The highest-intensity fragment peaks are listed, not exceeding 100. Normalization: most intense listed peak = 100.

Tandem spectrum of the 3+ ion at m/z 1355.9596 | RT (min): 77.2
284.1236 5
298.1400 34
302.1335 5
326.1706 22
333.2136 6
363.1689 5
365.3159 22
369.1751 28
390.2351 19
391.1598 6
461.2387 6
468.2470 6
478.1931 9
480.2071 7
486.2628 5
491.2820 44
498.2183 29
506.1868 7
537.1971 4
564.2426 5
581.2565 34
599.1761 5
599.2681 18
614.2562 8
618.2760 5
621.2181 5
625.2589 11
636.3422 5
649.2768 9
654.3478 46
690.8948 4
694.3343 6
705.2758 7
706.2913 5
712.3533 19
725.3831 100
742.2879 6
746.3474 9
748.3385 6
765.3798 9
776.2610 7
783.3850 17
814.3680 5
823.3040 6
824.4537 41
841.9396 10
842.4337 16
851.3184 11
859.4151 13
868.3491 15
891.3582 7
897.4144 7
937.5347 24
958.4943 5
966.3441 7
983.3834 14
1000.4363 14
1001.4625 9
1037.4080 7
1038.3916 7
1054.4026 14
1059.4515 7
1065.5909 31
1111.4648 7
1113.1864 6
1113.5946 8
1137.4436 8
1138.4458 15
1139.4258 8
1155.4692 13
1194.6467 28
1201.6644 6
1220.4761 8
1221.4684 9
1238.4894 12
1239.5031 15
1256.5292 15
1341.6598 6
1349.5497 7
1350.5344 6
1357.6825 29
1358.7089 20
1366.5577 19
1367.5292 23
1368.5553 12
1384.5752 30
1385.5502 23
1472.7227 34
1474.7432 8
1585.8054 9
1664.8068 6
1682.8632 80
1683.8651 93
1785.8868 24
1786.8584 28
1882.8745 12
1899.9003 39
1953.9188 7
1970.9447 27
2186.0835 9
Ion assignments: 333.2136: y3, 390.2351: y4, 491.2820: y5, 654.3478: y6, 725.3831: y7, 824.4537: y8, 937.5347: y9, 1065.5909: y10, 1194.6467: y11, 1357.6825: y12, 1472.7227: y13, 1585.8054: y14, 1682.8632: y15, 841.9396: y15++, 1785.8868: y16, 1899.9003: y17, 1970.9447: y18, 1341.6598: y25++, 363.1689: b3, 478.1931: b4, 625.2589: b5, 868.3491: b7, 983.3834: b8, 1054.4026: b9, 1155.4692: b10, 1256.5292: b11, 1384.5752: b12, 636.3422: y6-H2O, 1882.8745: y17-NH3, 1953.9188: y18-NH3, 851.3184: b7-NH3, 966.3441: b8-NH3, 1137.4436: b10-H2O, 1138.4458: b10-NH3, 1238.4894: b11-H2O, 1239.5031: b11-NH3, 1366.5577: b12-H2O, 1367.5292: b12-NH3, 284.1236: int. AET-H2O, 298.1400: int. PAE, 302.1335: int. AET, 326.1706: int. PID, 369.1751: int. PAEA, 391.1598: int. QDF, 498.2183: int. PAEAE, 506.1868: int. DFNE, 599.2681: int. PAEAET, 618.2760: int. PIDYE, 842.4337: y15++ iso1, 1683.8651: y15 iso1
Assignment: YAQDFNEDATTQPAEAETLANCPIDYEQLVAYTGSVK - 99%
Modified residues: none | Error: +2.4 ppm | Intensity explained: 71% | From protein: Coilin (COIL, Q8RWK8) | Residues: 385-421 | Protein's organism: Arabidopsis thaliana | Neutral mass: 4064.857 Da

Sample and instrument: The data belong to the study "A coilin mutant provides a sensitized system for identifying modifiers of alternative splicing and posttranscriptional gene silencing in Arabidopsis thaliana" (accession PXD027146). Sample organism: Arabidopsis thaliana. Recorded for this sample: strain: Col-0; material: seedlings; time: 2 weeks old. Protein cleavage by trypsin. Fragmentation by HCD; spectra measured on Q Exactive.